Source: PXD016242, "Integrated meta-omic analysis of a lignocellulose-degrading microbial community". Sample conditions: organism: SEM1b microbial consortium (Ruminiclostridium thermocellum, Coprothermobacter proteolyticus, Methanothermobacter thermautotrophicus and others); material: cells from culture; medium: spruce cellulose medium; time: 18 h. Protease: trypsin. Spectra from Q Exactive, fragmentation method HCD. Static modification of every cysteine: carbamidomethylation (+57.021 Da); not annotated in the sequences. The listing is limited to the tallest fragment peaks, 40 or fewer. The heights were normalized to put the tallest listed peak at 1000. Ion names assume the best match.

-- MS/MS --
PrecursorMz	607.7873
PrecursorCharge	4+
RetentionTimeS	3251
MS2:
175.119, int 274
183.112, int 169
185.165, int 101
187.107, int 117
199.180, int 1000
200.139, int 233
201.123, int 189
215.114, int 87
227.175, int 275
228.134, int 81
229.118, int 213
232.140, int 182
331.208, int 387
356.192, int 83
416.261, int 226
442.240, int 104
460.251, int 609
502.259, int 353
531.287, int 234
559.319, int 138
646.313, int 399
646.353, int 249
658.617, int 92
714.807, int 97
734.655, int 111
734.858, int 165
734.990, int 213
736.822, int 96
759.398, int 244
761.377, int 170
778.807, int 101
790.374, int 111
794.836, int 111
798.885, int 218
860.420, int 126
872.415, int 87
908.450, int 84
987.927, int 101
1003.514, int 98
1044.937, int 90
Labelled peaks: 175.119 y1 | 232.140 y2 | 331.208 y3 | 460.251 y4 | 559.319 y5 | 646.353 y6 | 761.377 y7 | 908.450 y8 | 1044.937 y18++ | 227.175 b2 | 215.114 y2-NH3 | 442.240 y4-H2O | 199.180 a2 | 183.112 int(VT-H2O) | 187.107 int(SV) | 201.123 int(VT) | 229.118 int(LD)
Possible identities:
1) LILDTDAVDYYVTFDSVEVGR with a calcium ion in place of two protons (+37.947 Da) (unlocalised), 0.90
From protein: Periplasmic sugar-binding protein (rbsB, B5Y8T2) | Measured neutral mass: 2427.120 Da